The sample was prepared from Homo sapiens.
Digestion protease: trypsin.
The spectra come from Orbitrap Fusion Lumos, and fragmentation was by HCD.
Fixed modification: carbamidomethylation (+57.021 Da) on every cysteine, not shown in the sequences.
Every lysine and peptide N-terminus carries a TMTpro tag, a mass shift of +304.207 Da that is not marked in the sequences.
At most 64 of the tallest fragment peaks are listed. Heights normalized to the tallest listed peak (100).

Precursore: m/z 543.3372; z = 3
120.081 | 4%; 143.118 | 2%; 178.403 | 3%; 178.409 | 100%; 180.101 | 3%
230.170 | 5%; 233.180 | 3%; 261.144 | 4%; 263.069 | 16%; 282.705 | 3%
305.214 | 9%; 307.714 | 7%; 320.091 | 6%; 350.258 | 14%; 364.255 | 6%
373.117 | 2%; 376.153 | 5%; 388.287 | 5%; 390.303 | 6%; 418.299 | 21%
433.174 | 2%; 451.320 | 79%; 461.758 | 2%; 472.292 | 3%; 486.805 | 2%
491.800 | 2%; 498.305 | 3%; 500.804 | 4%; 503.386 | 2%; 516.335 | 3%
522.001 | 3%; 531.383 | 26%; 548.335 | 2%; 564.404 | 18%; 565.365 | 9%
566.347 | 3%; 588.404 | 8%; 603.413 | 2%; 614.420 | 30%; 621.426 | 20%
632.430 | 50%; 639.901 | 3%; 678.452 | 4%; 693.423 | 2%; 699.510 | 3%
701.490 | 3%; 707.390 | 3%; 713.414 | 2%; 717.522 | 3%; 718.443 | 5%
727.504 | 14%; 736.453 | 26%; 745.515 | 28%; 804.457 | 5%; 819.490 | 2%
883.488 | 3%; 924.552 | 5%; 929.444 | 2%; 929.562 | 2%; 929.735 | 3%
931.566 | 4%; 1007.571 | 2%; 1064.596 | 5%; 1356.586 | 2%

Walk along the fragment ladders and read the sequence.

Neutral precursor mass: 1626.990 Da, from m/z 543.3372 at charge 3+.

y ladder (C-terminus first), start = water + proton (19.018):
y1 451.320: +432.302 = K(+304.21)
y2 564.404: +113.084 = L/I
y3 621.426: +57.022 = G
y4 736.453: +115.027 = D
y5 883.488: +147.035 = M(+15.99)
The whole peptide (MH+) lies 744.51 above the last y ion, matching an unassigned stretch

b series, reading in from the N-terminus, initial value a proton (1.007):
b1 418.299: +417.292 = L/I with the terminal +304.21
b2 531.383: +113.084 = L/I
b3 632.430: +101.047 = T
b4 745.515: +113.085 = L/I
b6 1007.571: +262.056 = a gap, perhaps D + M(+15.99)
b7 1064.596: +57.025 = G
What remains between the final b ion and the whole peptide (MH+, less water)? 545.39 = a gap, perhaps K(+304.21) + L/I

The match is LLTLM[Oxidation]DGLK (calculated mass 1626.988 Da). Note that the steps do not separate L from I.

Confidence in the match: near certain, 99%
Fragment matches: 263.069 M[Oxidation]D internal, 282.705 y2²⁺, 305.214 cleaved tag, 320.091 M[Oxidation]DG internal, 376.153 LM[Oxidation]D internal, 390.303 a1, 418.299 b1, 433.174 LM[Oxidation]DG internal, 451.320 y1, 503.386 a2, 522.001 precursor-CH4SO³⁺, 531.383 b2, 564.404 y2, 603.413 y3-H2O, 614.420 b3-H2O, 621.426 y3, 632.430 b3, 717.522 a4, 718.443 y4-H2O, 727.504 b4-H2O, 736.453 y4, 745.515 b4, 819.490 y5-CH4SO, 883.488 y5, 1007.571 b6, 1064.596 b7